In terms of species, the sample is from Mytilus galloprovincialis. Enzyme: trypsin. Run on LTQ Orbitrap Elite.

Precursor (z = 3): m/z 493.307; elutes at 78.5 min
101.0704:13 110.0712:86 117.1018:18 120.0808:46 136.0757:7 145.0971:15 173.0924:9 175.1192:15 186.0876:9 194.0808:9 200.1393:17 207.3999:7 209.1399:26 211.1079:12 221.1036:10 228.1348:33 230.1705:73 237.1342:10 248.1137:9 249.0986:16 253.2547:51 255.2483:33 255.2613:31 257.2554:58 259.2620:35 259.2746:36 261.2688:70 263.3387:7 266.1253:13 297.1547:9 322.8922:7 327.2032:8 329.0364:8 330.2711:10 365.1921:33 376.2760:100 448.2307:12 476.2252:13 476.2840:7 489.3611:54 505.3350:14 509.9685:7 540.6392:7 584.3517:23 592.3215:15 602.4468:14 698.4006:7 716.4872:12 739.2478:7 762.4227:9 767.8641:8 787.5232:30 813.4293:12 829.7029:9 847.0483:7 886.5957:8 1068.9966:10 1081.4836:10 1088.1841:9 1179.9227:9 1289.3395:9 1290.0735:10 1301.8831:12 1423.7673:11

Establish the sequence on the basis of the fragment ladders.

The neutral mass of the precursor (m/z 493.307, 3+) is 1476.899 Da.

Take water plus a proton (19.018) as the start and read the y series from the C-terminus:
y1 376.2760: +357.2582 = K(+229.16)
y2 489.3611: +113.0851 = L/I
y3 602.4468: +113.0857 = L/I
y4 716.4872: +114.0404 = N
y5 787.5232: +71.0360 = A
y6 886.5957: +99.0725 = V
MH+ minus the last y ion: 591.31 = a stretch of undetermined residues

b series, reading in from the N-terminus, initial value a proton (1.007):
b2 228.1348: +227.1275 = possibly A + R, or L/I + N, or Q + V
b3 327.2032: +99.0684 = V
b5 592.3215: +265.1183 = possibly H + Q
b7 762.4227: +170.1012 = possibly A + V, or G + L/I

Combined: {227.1275}V{265.1183}VANLLK[TMT6plex]. These steps give only the mass of each gap. Each L may be isoleucine.

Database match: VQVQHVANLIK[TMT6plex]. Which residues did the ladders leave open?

- VQ: calculated 227.127, observed 227.1275
- QH: calculated 265.117, observed 265.1183
Calculated mass 1476.898 Da; observed 1476.899 Da.

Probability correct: 99%
Explained peaks: y1 = 376.28, y2 = 489.36, y3 = 602.45, y4 = 716.49, y5 = 787.52, y6 = 886.60, b2 = 228.13, b3 = 327.20, b5 = 592.32, b7 = 762.42, b2-NH3 = 211.11, a2 = 200.14, VQH internal = 365.19, imm Q = 101.07, imm H = 110.07, tag ion = 230.17